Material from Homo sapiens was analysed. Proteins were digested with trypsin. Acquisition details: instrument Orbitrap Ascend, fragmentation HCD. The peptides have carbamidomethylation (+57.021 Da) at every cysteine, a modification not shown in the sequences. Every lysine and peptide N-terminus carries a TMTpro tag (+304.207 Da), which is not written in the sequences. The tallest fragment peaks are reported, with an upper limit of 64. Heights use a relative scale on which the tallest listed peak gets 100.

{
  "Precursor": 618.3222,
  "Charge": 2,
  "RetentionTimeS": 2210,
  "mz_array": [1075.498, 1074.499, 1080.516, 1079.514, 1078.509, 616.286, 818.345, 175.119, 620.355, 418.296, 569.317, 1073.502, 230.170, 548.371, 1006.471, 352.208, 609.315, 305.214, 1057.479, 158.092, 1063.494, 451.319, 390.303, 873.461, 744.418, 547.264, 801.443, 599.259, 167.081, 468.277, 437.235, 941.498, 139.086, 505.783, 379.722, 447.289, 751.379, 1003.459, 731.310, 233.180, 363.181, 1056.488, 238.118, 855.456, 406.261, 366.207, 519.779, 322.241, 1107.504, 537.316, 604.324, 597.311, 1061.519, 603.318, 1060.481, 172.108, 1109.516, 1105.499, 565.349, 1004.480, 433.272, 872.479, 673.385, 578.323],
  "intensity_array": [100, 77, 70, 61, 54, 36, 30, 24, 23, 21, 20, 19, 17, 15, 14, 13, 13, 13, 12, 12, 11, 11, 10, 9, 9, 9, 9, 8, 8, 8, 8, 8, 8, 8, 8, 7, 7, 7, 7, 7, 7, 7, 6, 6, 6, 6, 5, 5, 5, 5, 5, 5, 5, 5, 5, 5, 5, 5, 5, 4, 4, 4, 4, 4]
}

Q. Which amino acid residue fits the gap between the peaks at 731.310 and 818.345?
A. The difference is 87.035, which corresponds to serine (S), residue mass 87.032.

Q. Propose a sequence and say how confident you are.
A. LSDS(-18.01)PSMGR [0.85]; else LSDSPS(-18.01)MGR [0.05]
The site of the modification is ambiguous.

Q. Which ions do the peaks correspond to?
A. y(6) 616.286, y(8) 818.345, y(1) 175.119, b(3) 620.355, b(1) 418.296, precursor-H2O²⁺ 609.315, tag ion 305.214, y(1)-NH3 158.092, a(1) 390.303, b(6) 873.461, y(5) 547.264, y(6)-NH3 599.259, y(7) 731.310, y(3) 363.181, b(6)-H2O 855.456, b(8) 1061.519

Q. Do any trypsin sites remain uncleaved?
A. Missed cleavages: none.

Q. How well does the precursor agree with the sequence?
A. Theory gives m/z 618.3223; the error is then -0.2 ppm.